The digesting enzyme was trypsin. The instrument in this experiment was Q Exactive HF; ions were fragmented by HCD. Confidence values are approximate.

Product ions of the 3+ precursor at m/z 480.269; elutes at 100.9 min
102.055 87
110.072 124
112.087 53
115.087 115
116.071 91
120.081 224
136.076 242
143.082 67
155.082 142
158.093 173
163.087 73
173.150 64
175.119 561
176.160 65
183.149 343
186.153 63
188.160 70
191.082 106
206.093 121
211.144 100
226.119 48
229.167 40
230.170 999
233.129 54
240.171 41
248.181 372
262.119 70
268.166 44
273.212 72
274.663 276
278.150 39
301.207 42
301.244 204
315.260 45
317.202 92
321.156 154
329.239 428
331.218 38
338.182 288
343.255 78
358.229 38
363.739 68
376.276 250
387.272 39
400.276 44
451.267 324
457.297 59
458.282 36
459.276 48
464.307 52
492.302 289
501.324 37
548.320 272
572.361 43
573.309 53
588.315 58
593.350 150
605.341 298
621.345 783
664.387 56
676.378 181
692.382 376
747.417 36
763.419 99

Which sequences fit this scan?
1. [TMT6plex]-VYEAAAGPIYR	99%

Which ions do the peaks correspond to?
imm. E at 102.055 | imm. R-NH3 at 112.087 | internal AA-CO at 115.087 | imm. Y at 136.076 | internal AA at 143.082 | internal GP at 155.082 | y(1)-NH3 at 158.093 | y(1) at 175.119 | internal PI-CO at 183.149 | internal PI at 211.144 | internal AGP at 226.119 | intact tag at 230.170 | internal GPI at 268.166 | y(4)^2 at 274.663 | a(1) at 301.244 | y(2)-NH3 at 321.156 | b(1) at 329.239 | y(2) at 338.182 | y(3) at 451.267 | a(2) at 464.307 | b(2) at 492.302 | y(4) at 548.320 | y(5)-NH3 at 588.315 | a(3) at 593.350 | y(5) at 605.341 | b(3) at 621.345 | a(4) at 664.387 | y(6) at 676.378 | b(4) at 692.382 | y(7) at 747.417 | b(5) at 763.419

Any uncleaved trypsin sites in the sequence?
Missed sites: 0.